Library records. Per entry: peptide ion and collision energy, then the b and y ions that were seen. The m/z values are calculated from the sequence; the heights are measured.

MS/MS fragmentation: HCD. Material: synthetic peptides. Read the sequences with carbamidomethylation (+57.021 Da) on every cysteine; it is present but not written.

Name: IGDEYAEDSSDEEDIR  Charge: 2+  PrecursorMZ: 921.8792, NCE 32
288.203=100% y2
1265.513=90% y11
1194.476=69% y10
1065.433=61% y9
950.406=60% y8
1428.576=36% y12
286.140=35% b3
661.315=27% y5
863.374=21% y7
415.182=19% b4
175.119=17% y1
533.220=12% y9^2+
403.230=10% y3
532.273=10% y4
776.342=10% y6
171.113=6% b2
578.246=6% b5
1557.619=5% y13
1729.667=5% y15
649.283=4% b6
893.352=2% b8
1672.646=2% y14

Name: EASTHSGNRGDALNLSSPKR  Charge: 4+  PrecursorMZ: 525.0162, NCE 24
632.993=100% y18^3+
705.821=67% b14^2+
524.613=50% y15^3+
574.331=50% y5
487.299=33% y4
570.299=33% y16^3+
603.982=33% y17^3+
400.267=17% y3

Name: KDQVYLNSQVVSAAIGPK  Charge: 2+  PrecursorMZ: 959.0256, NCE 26
1170.648=100% y12
1446.795=96% y14
301.187=75% y3
1283.732=70% y13
1056.605=61% y11
747.404=57% b6
471.256=48% b4
634.320=39% b5
643.377=32% y7
742.446=30% y8
244.166=29% y2
414.271=25% y4
861.446=24% b7
1616.864=24% b15
969.573=22% y10
485.308=21% y5
841.514=21% y9
1673.886=20% b16
1274.674=19% b11
1545.864=17% y15
244.129=16% b2
1175.605=15% b10
1503.780=15% b14
556.345=13% y6
948.479=13% b8
372.188=12% b3
1076.537=12% b9
1361.706=12% b12
837.465=8% y16^2+
1788.949=7% y17
681.357=6% b12^2+
1432.743=6% b13

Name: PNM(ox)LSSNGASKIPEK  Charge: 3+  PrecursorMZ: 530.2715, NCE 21
721.851=100% b14^2+
689.356=90% y13^2+
746.377=90% y14^2+
615.838=70% y12^2+
701.419=70% y6
147.113=60% y1
373.208=60% y3
559.296=60% y11^2+
608.803=60% b12^2+
212.103=40% b2
359.138=30% b3
351.213=20% y6^2+
415.243=20% y8^2+
472.222=20% b4
486.292=20% y4
646.286=20% b6
817.351=20% b8
515.780=10% y10^2+
614.387=10% y5
829.478=10% y8

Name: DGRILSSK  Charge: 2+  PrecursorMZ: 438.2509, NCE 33
147.113=100% y1
642.357=42% b6
380.737=36% y7^2+
234.145=28% y2
555.325=28% b5
729.389=25% b7
329.157=21% b3
442.241=20% b4
321.177=18% y3
434.261=8% y4
547.345=4% y5
173.056=3% b2
278.166=2% b5^2+

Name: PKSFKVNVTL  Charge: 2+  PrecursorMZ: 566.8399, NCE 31
907.525=100% y8
226.155=87% b2
233.150=79% y2
501.293=70% b9^2+
132.102=66% y1
450.769=49% b8^2+
900.530=49% b8
518.313=32% y9^2+
588.350=21% b5
687.419=21% b6
1035.620=21% y9
801.462=19% b7
313.187=17% b3
820.493=15% y7
673.424=13% y6
460.255=11% b4
446.261=6% y4

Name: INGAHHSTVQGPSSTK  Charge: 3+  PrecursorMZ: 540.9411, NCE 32
754.366=100% y15^2+
697.345=64% y14^2+
576.299=48% y6
704.357=29% y7
991.505=24% y10
687.331=23% b14^2+
519.277=19% y5
564.786=17% y11^2+
1128.564=16% y11
228.134=15% b2
147.113=12% y1
633.315=11% y12^2+
803.426=11% y8
248.160=9% y2
737.855=9% b15^2+
904.473=9% y9
818.390=8% b8
335.193=7% y3
523.262=7% b10^2+
260.142=6% y5^2+
409.699=6% b8^2+
1045.517=5% b10
1265.623=5% y12